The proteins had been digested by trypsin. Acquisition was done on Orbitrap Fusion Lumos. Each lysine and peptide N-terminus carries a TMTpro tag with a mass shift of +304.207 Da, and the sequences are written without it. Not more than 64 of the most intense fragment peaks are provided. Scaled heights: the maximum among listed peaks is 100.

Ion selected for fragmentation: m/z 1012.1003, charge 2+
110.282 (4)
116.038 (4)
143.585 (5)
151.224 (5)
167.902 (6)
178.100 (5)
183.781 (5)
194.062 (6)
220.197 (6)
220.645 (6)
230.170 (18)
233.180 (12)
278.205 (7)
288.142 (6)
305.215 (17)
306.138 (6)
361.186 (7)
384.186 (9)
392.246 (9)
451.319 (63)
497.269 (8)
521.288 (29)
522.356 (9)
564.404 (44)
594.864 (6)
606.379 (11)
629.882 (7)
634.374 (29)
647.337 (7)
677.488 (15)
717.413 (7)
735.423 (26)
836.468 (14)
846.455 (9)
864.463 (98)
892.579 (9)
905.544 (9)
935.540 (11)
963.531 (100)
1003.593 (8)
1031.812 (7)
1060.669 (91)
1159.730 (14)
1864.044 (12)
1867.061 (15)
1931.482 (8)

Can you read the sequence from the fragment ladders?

The neutral mass of the precursor (m/z 1012.1003, 2+) is 2022.186 Da.

The y ions, taken from the C-terminus, build up from water plus a proton (19.018):
y1 451.319: +432.301 = K(+304.21)
y2 564.404: +113.085 = L/I
y3 677.488: +113.084 = L/I
y5 892.579: +215.091 = tentatively N + T, or Q + S, order unknown
y7 1060.669: +168.090 = tentatively A + P, order unknown
y8 1159.730: +99.061 = V
From the last y ion to the intact peptide (MH+): 863.46 = an unassigned stretch

b ladder, read from the N-terminal end, beginning with a proton (1.007):
b1 392.246: +391.239 = S with the terminal +304.21
b2 521.288: +129.042 = E
b3 634.374: +113.086 = L/I
b4 735.423: +101.049 = T
b5 864.463: +129.040 = E
b6 963.531: +99.068 = V

So far the sequence reads SELTEV[168.090 Da][215.091 Da]LLK, with masses in place of the unread parts. L is written for L/I.

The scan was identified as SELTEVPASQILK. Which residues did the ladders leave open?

168.090 Da is PA, whose residues add up to 168.090.
215.091 Da is SQ, whose residues add up to 215.091.
Total: 2022.186 Da calculated, 2022.186 Da from the precursor.

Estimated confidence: 99%
Annotation:
305.215 tag ion
384.186 PASQ internal
392.246 b1
451.319 y1
497.269 PASQI internal
521.288 b2
564.404 y2
606.379 a3
634.374 b3
677.488 y3
717.413 b4-H2O
735.423 b4
836.468 a5
846.455 b5-H2O
864.463 b5
892.579 y5
935.540 a6
963.531 b6
1003.593 prec-NH3²⁺
1060.669 y7
1159.730 y8